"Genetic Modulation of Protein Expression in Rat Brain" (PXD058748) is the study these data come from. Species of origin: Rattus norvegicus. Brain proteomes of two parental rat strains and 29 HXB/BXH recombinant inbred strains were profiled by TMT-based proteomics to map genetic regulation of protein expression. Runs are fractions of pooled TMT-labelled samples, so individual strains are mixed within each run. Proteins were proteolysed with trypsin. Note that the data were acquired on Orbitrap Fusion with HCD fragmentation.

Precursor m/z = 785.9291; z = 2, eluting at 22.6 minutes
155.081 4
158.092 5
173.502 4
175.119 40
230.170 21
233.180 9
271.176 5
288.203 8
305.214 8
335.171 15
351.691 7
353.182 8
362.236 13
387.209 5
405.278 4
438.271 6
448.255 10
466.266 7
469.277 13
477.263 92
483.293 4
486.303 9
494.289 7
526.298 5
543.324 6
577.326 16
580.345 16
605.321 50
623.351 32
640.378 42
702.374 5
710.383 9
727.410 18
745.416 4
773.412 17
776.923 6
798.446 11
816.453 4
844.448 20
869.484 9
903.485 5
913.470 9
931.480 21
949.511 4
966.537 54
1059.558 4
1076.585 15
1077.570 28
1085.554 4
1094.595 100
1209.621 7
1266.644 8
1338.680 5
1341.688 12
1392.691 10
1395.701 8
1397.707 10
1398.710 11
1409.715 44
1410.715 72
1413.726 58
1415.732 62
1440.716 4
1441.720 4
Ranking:
* [TMTpro]-GDQPAASPGPTLR | 0.99
Mods: a TMTpro tag on the N-terminus
Molecular formula: C61[13C]7H112N18[15N]2O22
Bond coverage: 11 of 12
Peak labels: 155.08: internal PG | 158.09: y1-17 | 175.12: y1 | 271.18: y2-17 | 288.20: y2 | 305.21: cleaved tag | 353.18: internal PGPT | 362.24: b1 | 466.27: internal PGPTL | 469.28: y4-17 | 477.26: b2 | 486.30: y4 | 526.30: y5-17 | 543.32: y5 | 577.33: a3 | 605.32: b3 | 623.35: y6-17 | 640.38: y6 | 702.37: b4 | 710.38: y7-17 | 727.41: y7 | 745.42: a5 | 773.41: b5 | 776.92: precursor-18^2 | 798.45: y8 | 816.45: a6 | 844.45: b6 | 869.48: y9 | 903.49: a7 | 913.47: b7-18 | 931.48: b7 | 949.51: y10-17 | 966.54: y10 | 1076.59: y11-18 | 1077.57: y11-17 | 1085.55: b9 | 1094.60: y11 | 1209.62: y12